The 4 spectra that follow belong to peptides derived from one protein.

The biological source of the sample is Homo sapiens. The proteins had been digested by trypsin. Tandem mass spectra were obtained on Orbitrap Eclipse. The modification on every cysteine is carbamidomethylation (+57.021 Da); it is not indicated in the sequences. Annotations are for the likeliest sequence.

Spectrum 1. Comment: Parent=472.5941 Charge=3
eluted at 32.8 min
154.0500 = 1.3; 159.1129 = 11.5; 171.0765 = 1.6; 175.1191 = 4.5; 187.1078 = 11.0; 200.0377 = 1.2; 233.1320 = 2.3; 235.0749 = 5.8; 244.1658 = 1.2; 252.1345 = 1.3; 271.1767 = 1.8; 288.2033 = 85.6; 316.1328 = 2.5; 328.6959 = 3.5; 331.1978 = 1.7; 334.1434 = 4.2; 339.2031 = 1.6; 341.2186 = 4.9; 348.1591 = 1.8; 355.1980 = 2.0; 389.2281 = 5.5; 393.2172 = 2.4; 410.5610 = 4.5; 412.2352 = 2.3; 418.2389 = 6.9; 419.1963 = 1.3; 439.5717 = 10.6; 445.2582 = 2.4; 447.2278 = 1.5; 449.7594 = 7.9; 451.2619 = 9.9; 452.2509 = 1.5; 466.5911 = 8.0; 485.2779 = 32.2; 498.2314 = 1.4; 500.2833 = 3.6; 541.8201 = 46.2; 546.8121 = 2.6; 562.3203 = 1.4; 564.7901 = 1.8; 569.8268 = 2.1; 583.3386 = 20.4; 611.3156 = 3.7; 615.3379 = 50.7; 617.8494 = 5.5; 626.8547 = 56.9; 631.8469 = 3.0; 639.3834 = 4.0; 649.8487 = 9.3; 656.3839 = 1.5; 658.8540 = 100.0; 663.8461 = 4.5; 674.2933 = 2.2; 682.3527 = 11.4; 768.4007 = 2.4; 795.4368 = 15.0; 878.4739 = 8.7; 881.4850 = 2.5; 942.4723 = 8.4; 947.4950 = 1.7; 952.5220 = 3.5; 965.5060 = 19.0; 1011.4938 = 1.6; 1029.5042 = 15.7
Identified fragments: 175.1191 = y1 +R, 288.2033 = y2 +L, 500.2833 = y4 +PD, 656.3839 = y5 +R, 328.6959 = y5++, 393.2172 = y6++ +E, 449.7594 = y7++ +L, 485.2779 = y8++ +A, 541.8201 = y9++ +I, 615.3379 = y10++ +M[+15.9949], 410.5610 = y10+++, 658.8540 = y11++ +S, 439.5717 = y11+++, 187.1078 = b2 +VS, 334.1434 = b3 +M[+15.9949], 447.2278 = b4 +I, 564.7901 = b10++, 271.1767 = y2-NH3, 768.4007 = y6-NH3, 881.4850 = y7-NH3, 952.5220 = y8-NH3, 583.3386 = y10-CH4SO++, 626.8547 = y11-CH4SO++, 649.8487 = y11-H2O++, 316.1328 = b3-H2O, 159.1129 = a2, 451.2619 = prec-CH4SO+++, 466.5911 = prec-H2O+++, 235.0749 = int SM[+15.9949], 348.1591 = int SM[+15.9949]I, 419.1963 = int SM[+15.9949]IA, 498.2314 = int ERPD
Candidates, best first:
#1 VSM[+15.9949]IALERPDLR (high, 99%)

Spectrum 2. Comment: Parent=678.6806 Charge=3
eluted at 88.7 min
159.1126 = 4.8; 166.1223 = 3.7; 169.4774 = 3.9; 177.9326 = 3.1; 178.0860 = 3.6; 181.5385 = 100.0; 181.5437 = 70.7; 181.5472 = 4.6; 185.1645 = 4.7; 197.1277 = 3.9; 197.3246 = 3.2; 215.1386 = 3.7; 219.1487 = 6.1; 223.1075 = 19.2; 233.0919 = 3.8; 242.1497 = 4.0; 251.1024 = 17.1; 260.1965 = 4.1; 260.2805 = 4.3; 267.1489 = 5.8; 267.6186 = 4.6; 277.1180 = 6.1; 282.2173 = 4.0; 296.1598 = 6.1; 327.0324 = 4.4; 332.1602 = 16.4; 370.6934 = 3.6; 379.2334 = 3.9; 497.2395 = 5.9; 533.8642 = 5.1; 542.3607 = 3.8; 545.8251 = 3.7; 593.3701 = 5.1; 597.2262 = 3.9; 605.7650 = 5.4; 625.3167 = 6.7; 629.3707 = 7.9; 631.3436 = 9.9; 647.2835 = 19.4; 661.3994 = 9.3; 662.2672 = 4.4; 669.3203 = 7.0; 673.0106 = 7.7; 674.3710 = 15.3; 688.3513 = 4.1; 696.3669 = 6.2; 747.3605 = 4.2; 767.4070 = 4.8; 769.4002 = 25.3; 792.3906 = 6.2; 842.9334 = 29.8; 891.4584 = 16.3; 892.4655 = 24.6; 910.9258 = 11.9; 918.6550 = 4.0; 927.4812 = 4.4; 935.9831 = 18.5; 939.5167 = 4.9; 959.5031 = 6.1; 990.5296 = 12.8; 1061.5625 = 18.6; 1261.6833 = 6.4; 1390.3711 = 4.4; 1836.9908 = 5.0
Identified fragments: 792.3906 = y6, 891.4584 = y7 +V, 990.5296 = y8 +V, 1061.5625 = y9 +A, 1261.6833 = y11 +SL, 631.3436 = y11++, 769.4002 = y13++ +FQ[+0.9840], 842.9334 = y14++ +F, 892.4655 = y15++ +V, 935.9831 = y16++ +S, 251.1024 = b2 +YS, 497.2395 = b4 +VF, 233.0919 = b2-H2O, 332.1602 = b3-H2O, 223.1075 = a2
Candidates, best first:
#1 YSVFFQ[+0.9840]SLAVVEQEMKK (high, 98%)

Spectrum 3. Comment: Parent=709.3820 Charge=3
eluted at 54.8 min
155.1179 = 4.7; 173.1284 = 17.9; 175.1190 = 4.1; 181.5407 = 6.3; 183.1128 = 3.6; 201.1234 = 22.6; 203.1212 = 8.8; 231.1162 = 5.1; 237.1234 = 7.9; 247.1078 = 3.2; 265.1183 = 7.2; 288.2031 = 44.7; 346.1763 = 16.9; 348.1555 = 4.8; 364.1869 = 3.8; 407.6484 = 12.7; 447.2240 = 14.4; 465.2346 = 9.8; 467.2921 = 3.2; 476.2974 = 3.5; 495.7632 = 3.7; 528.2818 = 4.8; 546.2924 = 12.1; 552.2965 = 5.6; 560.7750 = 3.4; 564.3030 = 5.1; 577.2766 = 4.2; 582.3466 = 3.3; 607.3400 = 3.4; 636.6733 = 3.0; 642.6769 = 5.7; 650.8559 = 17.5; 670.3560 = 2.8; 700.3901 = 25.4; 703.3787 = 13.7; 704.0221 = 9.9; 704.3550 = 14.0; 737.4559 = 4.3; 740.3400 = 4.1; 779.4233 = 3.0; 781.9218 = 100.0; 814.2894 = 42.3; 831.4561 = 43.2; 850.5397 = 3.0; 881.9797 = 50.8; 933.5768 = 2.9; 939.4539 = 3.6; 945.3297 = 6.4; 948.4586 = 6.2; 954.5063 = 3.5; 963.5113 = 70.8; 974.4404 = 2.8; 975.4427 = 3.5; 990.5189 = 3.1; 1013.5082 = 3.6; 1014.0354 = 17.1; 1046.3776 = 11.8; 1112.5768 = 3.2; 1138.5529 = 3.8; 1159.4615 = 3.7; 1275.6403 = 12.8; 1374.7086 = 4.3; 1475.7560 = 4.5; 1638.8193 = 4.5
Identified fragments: 175.1190 = y1 +R, 288.2031 = y2 +L, 607.3400 = y10++, 650.8559 = y11++ +S, 700.3901 = y12++ +V, 781.9218 = y13++ +Y, 831.4561 = y14++ +V, 881.9797 = y15++ +T, 963.5113 = y16++ +Y, 642.6769 = y16+++, 1014.0354 = y17++ +T, 201.1234 = b2 +VT, 364.1869 = b3 +Y, 465.2346 = b4 +T, 564.3030 = b5 +V, 954.5063 = y16-H2O++, 183.1128 = b2-H2O, 346.1763 = b3-H2O, 447.2240 = b4-H2O, 546.2924 = b5-H2O, 173.1284 = a2, 703.3787 = prec-H2O+++, 237.1234 = int TY-CO, 247.1078 = int TY-H2O, 265.1183 = int TY
Candidates, best first:
#1 VTYTVYVSMIALERPDLR (high, 99%)

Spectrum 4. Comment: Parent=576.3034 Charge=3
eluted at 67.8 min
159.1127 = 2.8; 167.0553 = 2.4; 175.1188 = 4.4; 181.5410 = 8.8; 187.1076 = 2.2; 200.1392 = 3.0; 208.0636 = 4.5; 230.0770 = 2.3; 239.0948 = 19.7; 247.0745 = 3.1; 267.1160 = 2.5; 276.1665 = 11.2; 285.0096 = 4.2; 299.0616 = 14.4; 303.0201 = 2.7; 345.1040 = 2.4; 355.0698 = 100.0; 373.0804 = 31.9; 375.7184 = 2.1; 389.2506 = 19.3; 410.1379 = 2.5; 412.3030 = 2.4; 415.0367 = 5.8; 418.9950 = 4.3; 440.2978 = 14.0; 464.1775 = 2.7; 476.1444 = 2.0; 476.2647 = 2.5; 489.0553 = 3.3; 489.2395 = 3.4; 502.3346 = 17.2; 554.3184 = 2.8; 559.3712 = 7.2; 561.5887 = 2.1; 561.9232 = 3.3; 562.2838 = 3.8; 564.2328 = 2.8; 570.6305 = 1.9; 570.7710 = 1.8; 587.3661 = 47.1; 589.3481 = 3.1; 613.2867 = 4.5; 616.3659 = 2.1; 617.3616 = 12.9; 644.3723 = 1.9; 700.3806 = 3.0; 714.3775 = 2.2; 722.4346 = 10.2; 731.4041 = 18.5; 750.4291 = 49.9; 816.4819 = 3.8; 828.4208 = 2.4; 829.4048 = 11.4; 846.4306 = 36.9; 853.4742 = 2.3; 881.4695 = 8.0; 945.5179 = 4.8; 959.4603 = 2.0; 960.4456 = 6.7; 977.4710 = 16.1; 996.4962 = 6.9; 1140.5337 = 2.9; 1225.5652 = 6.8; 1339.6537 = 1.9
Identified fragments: 175.1188 = y1 +R, 276.1665 = y2 +T, 389.2506 = y3 +I, 502.3346 = y4 +L, 617.3616 = y5 +D, 731.4041 = y6 +N, 846.4306 = y7 +D, 977.4710 = y8 +M, 489.2395 = y8++, 1140.5337 = y9 +Y, 570.7710 = y9++, 440.2978 = b4, 587.3661 = b5 +F, 750.4291 = b6 +Y, 375.7184 = b6++, 881.4695 = b7 +M, 996.4962 = b8 +D, 1225.5652 = b10 +ND, 613.2867 = b10++, 714.3775 = y6-NH3, 828.4208 = y7-H2O, 829.4048 = y7-NH3, 959.4603 = y8-H2O, 960.4456 = y8-NH3, 412.3030 = a4, 559.3712 = a5, 722.4346 = a6, 853.4742 = a7, 570.6305 = prec-NH3+++, 230.0770 = int DN, 247.0745 = int MD, 345.1040 = int DND, 410.1379 = int YMD, 476.1444 = int MDND
Candidates, best first:
#1 RIGLFYMDNDLITR (high, 99%)

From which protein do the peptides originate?
26S proteasome non-ATPase regulatory subunit 6 (PSMD6, Q15008).

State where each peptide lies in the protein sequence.
RIGLFYMDNDLITR (146-159), VTYTVYVSMIALERPDLR (220-237), VSMIALERPDLR (226-237), YSVFFQSLAVVEQEMKK (268-284).

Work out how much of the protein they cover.
They cover 49 of 389 residues (13%).